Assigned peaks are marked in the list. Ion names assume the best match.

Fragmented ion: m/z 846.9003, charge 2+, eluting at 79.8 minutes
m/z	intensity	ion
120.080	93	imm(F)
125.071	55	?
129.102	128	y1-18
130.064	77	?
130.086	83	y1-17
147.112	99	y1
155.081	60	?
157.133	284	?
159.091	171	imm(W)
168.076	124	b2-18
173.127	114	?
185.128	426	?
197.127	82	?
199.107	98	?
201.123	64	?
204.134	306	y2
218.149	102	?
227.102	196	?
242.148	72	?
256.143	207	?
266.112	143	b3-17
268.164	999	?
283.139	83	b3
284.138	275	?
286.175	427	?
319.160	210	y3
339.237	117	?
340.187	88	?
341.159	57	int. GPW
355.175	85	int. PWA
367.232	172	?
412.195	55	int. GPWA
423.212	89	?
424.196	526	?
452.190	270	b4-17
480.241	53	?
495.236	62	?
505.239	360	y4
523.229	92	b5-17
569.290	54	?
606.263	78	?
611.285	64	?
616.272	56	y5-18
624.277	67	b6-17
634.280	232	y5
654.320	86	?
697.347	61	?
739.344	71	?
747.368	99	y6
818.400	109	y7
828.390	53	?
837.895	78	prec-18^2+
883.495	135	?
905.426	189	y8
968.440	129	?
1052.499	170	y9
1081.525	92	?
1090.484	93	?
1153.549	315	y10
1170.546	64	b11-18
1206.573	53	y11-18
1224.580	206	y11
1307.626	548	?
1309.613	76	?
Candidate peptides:
1) QGPWATFSAIEWDGK	0.99
Calculated mass: 1691.7944 Da
Intensity explained: 39%
Bond coverage: 12 of 14
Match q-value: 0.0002
Source protein: Structural maintenance of chromosomes flexible hinge domain-containing protein 1 (Smchd1, Q6P5D8)
Species: Mus musculus
Observed mass: 1691.786 Da
Looks chimeric with: ALTVPELTQQMFDAK [z=2] - b2 185.128, y2 218.149, b3 286.175, y4 480.241, y5 611.285, y6 739.344, y8 968.440, y9 1081.525, y11 1307.626

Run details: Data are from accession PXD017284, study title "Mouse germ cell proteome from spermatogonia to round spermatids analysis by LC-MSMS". Sample from Mus musculus. Sample details: material: male germ cells; fraction: fraction 3. Proteins were subjected to digestion with trypsin. Fragment spectra were generated by HCD and measured on Q Exactive HF.